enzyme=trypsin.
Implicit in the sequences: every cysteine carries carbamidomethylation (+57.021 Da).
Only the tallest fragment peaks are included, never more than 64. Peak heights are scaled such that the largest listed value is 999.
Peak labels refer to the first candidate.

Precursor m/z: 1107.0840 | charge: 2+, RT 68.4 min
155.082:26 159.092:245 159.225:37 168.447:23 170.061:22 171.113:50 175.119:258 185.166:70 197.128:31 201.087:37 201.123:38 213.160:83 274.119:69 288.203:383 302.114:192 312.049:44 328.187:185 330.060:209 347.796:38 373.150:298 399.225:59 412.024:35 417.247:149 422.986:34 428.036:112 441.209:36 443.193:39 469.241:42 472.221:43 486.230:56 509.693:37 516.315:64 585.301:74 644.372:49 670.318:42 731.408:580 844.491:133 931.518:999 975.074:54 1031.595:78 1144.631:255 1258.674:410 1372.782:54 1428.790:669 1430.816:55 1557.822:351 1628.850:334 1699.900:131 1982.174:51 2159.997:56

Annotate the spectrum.
- 159.092: immonium W
- 171.113: internal GL
- 175.119: y1
- 185.166: a2
- 201.087: internal AE
- 201.123: internal SI
- 213.160: b2
- 274.119: internal DW-28
- 288.203: y2
- 302.114: internal DW
- 328.187: b3
- 373.150: internal DWA
- 417.247: y3
- 516.315: y4
- 585.301: b5
- 644.372: y5
- 731.408: y6
- 844.491: y7
- 931.518: y8
- 1144.631: y10
- 1258.674: y11
- 1428.790: y13
- 1557.822: y14
- 1628.850: y15
- 1699.900: y16

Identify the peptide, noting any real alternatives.
VLDWAAEGLNNVSISQVELR 0.99

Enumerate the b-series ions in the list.
b2, b3 and b5.

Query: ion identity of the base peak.
m/z 931.518: y8, the last 8 residues (SISQVELR), charge 1+.

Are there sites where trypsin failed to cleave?
It has none.

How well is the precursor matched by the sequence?
Calculated m/z: 1107.0817; error: +2.1 ppm.